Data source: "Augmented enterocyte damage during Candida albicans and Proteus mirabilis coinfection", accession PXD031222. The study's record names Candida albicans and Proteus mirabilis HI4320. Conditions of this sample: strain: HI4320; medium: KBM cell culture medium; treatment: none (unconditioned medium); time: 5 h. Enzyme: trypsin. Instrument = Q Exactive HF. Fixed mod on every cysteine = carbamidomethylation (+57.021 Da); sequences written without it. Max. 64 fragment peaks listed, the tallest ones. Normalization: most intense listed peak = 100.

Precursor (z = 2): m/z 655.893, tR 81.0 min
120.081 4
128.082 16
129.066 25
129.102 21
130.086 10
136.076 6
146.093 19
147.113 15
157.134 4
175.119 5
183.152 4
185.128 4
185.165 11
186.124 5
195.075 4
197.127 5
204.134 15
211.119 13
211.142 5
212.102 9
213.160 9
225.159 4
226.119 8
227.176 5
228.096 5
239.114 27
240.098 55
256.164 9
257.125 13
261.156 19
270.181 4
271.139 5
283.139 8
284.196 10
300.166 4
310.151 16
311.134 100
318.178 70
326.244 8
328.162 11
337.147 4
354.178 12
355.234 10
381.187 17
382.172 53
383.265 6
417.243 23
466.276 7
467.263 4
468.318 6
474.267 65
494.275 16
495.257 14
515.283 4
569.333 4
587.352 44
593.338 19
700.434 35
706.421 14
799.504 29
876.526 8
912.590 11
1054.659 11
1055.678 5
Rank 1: QQAALVIIGVGGGK
Probability correct: 99%
Species: Proteus mirabilis; Observed mass: 1309.771 Da
Fragment annotation:
120.081 4 none
128.082 16 none
129.066 25 none
129.102 21 y1-H2O
130.086 10 y1-NH3
136.076 6 none
146.093 19 none
147.113 15 y1
157.134 4 int AL-CO
175.119 5 none
183.152 4 none
185.128 4 int AL
185.165 11 int LV-CO
186.124 5 y2-H2O
195.075 4 none
197.127 5 none
204.134 15 y2
211.119 13 none
211.142 5 none
212.102 9 none
213.160 9 int LV
225.159 4 none
226.119 8 none
227.176 5 int II
228.096 5 none
239.114 27 b2-H2O
240.098 55 b2-NH3
256.164 9 int AAL
257.125 13 b2
261.156 19 y3
270.181 4 int IGV
271.139 5 int QAA
283.139 8 none
284.196 10 int ALV
300.166 4 a3
310.151 16 b3-H2O
311.134 100 b3-NH3
318.178 70 y4
326.244 8 int LVI
328.162 11 b3
337.147 4 none
354.178 12 none
355.234 10 int AALV
381.187 17 b4-H2O
382.172 53 b4-NH3
383.265 6 int VIIG
417.243 23 y5
466.276 7 none
467.263 4 none
468.318 6 none
474.267 65 y6
494.275 16 b5-H2O
495.257 14 b5-NH3
515.283 4 none
569.333 4 none
587.352 44 y7
593.338 19 b6-H2O
700.434 35 y8
706.421 14 b7-H2O
799.504 29 y9
876.526 8 b9-H2O
912.590 11 y10
1054.659 11 y12
1055.678 5 none